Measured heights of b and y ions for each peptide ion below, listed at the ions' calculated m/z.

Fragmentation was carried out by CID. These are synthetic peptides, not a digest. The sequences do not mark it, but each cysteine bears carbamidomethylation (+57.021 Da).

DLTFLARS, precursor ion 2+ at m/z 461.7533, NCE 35
• 229.118 | 24 b2
• 262.151 | 11 y2
• 330.166 | 31 b3
• 333.188 | 29 y3
• 347.698 | 15 y6++
• 404.240 | 5 y7++
• 409.232 | 100 b7++
• 446.272 | 43 y4
• 477.234 | 5 b4
• 590.318 | 20 b5
• 593.341 | 44 y5
• 661.356 | 9 b6
• 694.388 | 59 y6
• 817.457 | 29 b7

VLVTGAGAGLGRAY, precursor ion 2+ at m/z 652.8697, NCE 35
• 213.160 | 2 b2
• 253.118 | 10 y2
• 312.228 | 6 b3
• 382.706 | 1 y8++
• 409.219 | 15 y3
• 413.276 | 8 b4
• 418.225 | 1 y9++
• 446.735 | 2 y10++
• 466.241 | 45 y4
• 470.297 | 5 b5
• 497.259 | 7 y11++
• 526.814 | 69 b12++
• 541.334 | 15 b6
• 546.793 | 6 y12++
• 562.333 | 100 b13++
• 579.325 | 13 y5
• 598.356 | 6 b7
• 603.336 | 2 y13++
• 636.346 | 41 y6
• 669.393 | 13 b8
• 707.383 | 15 y7
• 726.414 | 9 b9
• 764.405 | 41 y8
• 835.442 | 14 y9
• 839.499 | 23 b10
• 892.464 | 34 y10
• 896.520 | 11 b11
• 993.511 | 31 y11
• 1052.621 | 32 b12
• 1092.580 | 3 y12
• 1123.658 | 7 b13

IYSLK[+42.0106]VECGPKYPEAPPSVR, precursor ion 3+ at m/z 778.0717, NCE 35
• 277.155 | 5 b2
• 278.166 | 1 y5++
• 364.187 | 3 b3
• 426.732 | 15 y8++
• 458.272 | 1 y4
• 477.271 | 1 b4
• 508.264 | 3 y9++
• 555.325 | 14 y5
• 572.311 | 4 y10++
• 620.838 | 4 y11++
• 626.362 | 9 y6
• 647.376 | 6 b5
• 649.349 | 8 y12++
• 659.347 | 2 b11++
• 729.364 | 10 y13++
• 740.879 | 19 b12++
• 746.445 | 8 b6
• 755.405 | 6 y7
• 793.885 | 16 y14++
• 843.419 | 38 y15++
• 852.457 | 30 y8
• 853.927 | 13 b14++
• 875.487 | 2 b7
• 889.445 | 6 b15++
• 928.472 | 29 y16++
• 937.971 | 2 b16++
• 985.014 | 20 y17++
• 986.498 | 4 b17++
• 1015.521 | 3 y9
• 1028.530 | 100 y18++
• 1030.014 | 19 b18++
• 1035.518 | 3 b8
• 1092.539 | 3 b9
• 1110.062 | 6 y19++
• 1317.687 | 2 b11
• 1480.750 | 6 b12

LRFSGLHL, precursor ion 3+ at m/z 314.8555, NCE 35
• 132.102 | 7 y1
• 191.626 | 4 y3++
• 209.134 | 15 b3++
• 220.137 | 20 y4++
• 252.650 | 63 b4++
• 263.653 | 24 y5++
• 269.161 | 17 y2
• 270.192 | 33 b2
• 281.161 | 15 b5++
• 337.187 | 30 y6++
• 382.245 | 22 y3
• 406.232 | 26 b7++
• 415.238 | 87 y7++
• 417.261 | 15 b3
• 439.266 | 100 y4
• 504.293 | 7 b4
• 526.298 | 11 y5